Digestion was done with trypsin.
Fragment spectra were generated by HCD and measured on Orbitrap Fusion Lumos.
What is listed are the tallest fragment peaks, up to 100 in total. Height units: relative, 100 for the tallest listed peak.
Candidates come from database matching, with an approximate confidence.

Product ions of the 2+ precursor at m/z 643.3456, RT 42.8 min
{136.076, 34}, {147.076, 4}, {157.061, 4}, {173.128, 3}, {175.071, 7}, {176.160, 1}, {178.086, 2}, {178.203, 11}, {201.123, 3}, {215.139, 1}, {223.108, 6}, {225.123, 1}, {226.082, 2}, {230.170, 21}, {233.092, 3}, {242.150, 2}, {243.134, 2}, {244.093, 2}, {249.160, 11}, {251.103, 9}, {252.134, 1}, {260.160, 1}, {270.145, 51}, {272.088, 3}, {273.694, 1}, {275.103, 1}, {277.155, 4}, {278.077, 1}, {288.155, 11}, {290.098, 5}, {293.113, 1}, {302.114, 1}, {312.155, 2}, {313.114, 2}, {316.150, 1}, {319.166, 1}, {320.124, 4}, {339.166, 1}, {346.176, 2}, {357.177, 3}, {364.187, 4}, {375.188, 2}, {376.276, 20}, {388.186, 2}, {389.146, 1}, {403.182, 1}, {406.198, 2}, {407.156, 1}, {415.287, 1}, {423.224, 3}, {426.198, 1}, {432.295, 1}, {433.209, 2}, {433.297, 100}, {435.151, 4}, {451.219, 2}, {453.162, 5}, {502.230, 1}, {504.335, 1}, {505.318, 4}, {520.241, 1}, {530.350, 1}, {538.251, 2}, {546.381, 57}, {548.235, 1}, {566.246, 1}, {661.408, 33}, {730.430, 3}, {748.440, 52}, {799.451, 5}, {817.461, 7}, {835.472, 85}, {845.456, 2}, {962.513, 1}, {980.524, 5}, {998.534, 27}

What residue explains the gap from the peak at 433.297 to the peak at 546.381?
The match is leucine or isoleucine (L/I): gap 113.084, residue mass 113.084.

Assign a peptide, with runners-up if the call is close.
SSLYSSDIGK[+229.1629] [99%]

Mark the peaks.
imm(Y) (136.08) | a2 (147.08) | b2-H2O (157.06) | internal-SL-CO (173.13) | b2 (175.07) | internal-SL (201.12) | internal-YS-CO (223.11) | whole tag (230.17) | internal-YS-H2O (233.09) | internal-LY-CO (249.16) | internal-YS (251.10) | a3 (260.16) | b3-H2O (270.15) | internal-SSD-H2O (272.09) | internal-LY (277.16) | b3 (288.16) | internal-SSD (290.10) | internal-SDI (316.15) | internal-SLY-H2O (346.18) | internal-SLY (364.19) | y1 (376.28) | internal-SSDI (403.18) | y2-H2O (415.29) | a4 (423.22) | b4-H2O (433.21) | y2 (433.30) | b4 (451.22) | internal-YSSD (453.16) | b5-H2O (520.24) | b5 (538.25) | y3 (546.38) | y4 (661.41) | y5-H2O (730.43) | y5 (748.44) | y6-H2O (817.46) | y6 (835.47) | y7-H2O (980.52) | y7 (998.53)

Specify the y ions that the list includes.
y1, y2, y3, y4, y5, y6 and y7.